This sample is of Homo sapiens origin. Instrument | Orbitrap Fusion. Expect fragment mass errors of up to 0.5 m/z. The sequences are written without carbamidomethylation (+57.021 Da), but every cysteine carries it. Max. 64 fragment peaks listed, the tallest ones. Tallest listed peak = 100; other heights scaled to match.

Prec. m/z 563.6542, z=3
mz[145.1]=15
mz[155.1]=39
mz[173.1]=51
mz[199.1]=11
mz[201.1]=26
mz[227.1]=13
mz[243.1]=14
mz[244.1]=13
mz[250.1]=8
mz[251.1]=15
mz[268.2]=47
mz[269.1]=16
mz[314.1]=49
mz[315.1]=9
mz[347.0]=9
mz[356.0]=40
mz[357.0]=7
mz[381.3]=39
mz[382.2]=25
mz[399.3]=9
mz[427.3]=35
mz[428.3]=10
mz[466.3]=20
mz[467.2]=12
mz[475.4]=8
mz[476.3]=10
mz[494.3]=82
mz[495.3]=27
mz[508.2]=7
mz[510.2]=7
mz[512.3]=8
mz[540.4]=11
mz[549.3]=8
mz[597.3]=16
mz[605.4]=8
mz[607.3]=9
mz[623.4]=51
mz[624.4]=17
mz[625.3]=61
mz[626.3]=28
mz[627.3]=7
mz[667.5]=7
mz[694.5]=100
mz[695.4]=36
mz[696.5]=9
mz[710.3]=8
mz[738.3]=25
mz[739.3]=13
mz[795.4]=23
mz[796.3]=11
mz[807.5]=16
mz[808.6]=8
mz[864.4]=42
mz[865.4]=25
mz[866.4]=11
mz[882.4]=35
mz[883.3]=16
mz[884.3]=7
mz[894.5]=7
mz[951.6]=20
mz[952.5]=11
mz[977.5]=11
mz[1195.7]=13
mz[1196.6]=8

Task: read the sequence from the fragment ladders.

The precursor is at m/z 563.6542, its charge is 3+, and its neutral mass is 1687.941 Da.

We read the y series from the C-terminus, starting from water plus a proton (19.018):
y ion 155.1: +136.1 = a gap, not read here
y ion 268.2: +113.1 = L/I
y ion 381.3: +113.1 = L/I
y ion 494.3: +113.0 = L/I
y ion 623.4: +129.1 = E
y ion 694.5: +71.1 = A
y ion 807.5: +113.0 = L/I
y ion 894.5: +87.0 = S
y ion 951.6: +57.1 = G
What remains between the final y ion and the whole peptide (MH+)? 737.3 = a gap, not read here

Stepping through the b ions from the N-terminus, beginning from a proton (1.007):
b2 173.1: +172.1 = a gap that could be A + T, or D + G
b ion 625.3: +452.2 = a gap, not read here
b ion 738.3: +113.0 = L/I
b ion 795.4: +57.1 = G
b ion 882.4: +87.0 = S

Putting the steps together: <172.1><452.2>LGSLAELLL<136.1>. This is not a full sequence. Leu and Ile weigh the same, so both are written L.

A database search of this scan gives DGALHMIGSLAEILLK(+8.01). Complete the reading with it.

172.1 Da is DG, whose residues add up to 172.048.
452.2 Da is ALHM, whose residues add up to 452.221.
136.1 Da is K(+8.01), whose residues add up to 136.109.
Peptide mass: 1687.942 Da (calculated).

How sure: firm, 99%
Peaks accounted for: {"145.1": "a2", "155.1": "y1", "173.1": "b2", "250.1": "y2-H2O", "251.1": "y2-NH3", "268.2": "y2", "381.3": "y3", "466.3": "a5", "476.3": "y9^2+ or b5-H2O", "494.3": "y4", "495.3": "y4 M+1", "597.3": "a6", "605.4": "y5-H2O", "607.3": "b6-H2O", "623.4": "y5", "624.4": "y5 M+1", "625.3": "b6", "626.3": "b6 M+1", "694.5": "y6", "695.4": "y6 M+1", "710.3": "a7", "738.3": "b7", "739.3": "b7 M+1", "795.4": "b8", "796.3": "b8 M+1", "807.5": "y7", "808.6": "y7 M+1", "864.4": "b9-H2O", "865.4": "b9-H2O M+1", "882.4": "b9", "883.3": "b9 M+1", "894.5": "y8", "951.6": "y9", "952.5": "y9 M+1", "977.5": "b10-H2O", "1195.7": "y11 or b12"}